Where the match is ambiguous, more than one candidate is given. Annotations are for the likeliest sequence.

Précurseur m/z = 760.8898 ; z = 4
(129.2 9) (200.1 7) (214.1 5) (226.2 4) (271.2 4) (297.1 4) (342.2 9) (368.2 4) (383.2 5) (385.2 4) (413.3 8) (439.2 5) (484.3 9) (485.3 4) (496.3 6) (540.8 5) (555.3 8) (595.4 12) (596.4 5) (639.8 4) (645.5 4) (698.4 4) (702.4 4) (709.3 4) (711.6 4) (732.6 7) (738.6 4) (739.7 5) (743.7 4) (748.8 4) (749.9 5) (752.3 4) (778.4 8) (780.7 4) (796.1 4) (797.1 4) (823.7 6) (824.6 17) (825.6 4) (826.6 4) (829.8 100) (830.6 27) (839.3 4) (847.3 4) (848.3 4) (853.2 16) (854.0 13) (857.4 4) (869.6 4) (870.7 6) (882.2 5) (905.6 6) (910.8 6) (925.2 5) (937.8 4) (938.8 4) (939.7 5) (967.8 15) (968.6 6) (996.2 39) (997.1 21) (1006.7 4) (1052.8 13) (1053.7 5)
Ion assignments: 129.2 = b_2, 200.1 = b_3, 271.2 = b_4, 342.2 = b_5, 368.2 = y_3-NH3, 413.3 = b_6, 484.3 = b_7, 555.3 = b_8, 595.4 = y_5, 596.4 = y_5+i, 709.3 = b_10, 732.6 = y_6, 778.4 = y_24(3+) or a_11, 824.6 = y_16(2+), 829.8 = y_26(3+), 853.2 = y_27(3+), 869.6 = y_7, 882.2 = y_17(2+), 967.8 = y_20(2+), 996.2 = y_21(2+), 1006.7 = y_8, 1052.8 = y_22(2+)
Peptide candidates:
1. GAAAAAAAPGPMLGGGGDGGGGLNSVHHHPLLPR: 99%
Modified residues: none; Elemental formula: C130H206N44O39S; Precursor mass error: +3.0 ppm; Bonds covered: 17 of 33; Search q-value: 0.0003; From protein: AT-rich interactive domain-containing protein 1B (ARID1B, Q8NFD5); Location: 46-79; Protein's organism: Homo sapiens; Measured neutral mass: 3039.530 Da; Stretches of unproven order: G1-A2, P9-G10, P11-M12, G19-V26, P30-R34

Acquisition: The biological material was derived from Homo sapiens. The study tests whether a commercial polyclonal anti-NCAPH2 antibody (B276) used to probe the condensin II interactome also pulls down SWI/SNF chromatin remodelling complex components. Immunoprecipitations from human HEK-293T nuclear lysates (crosslinked or not) with B276 were analysed by LC-MS/MS and scored against controls for enrichment. Conditions of this sample: extract: on-bead tryptic digest of immunoprecipitate; method: Orbitrap Fusion. Proteolysis was carried out with trypsin. The technique used to fragment the peptides was HCD. Fragment m/z values are accurate only to about 0.5.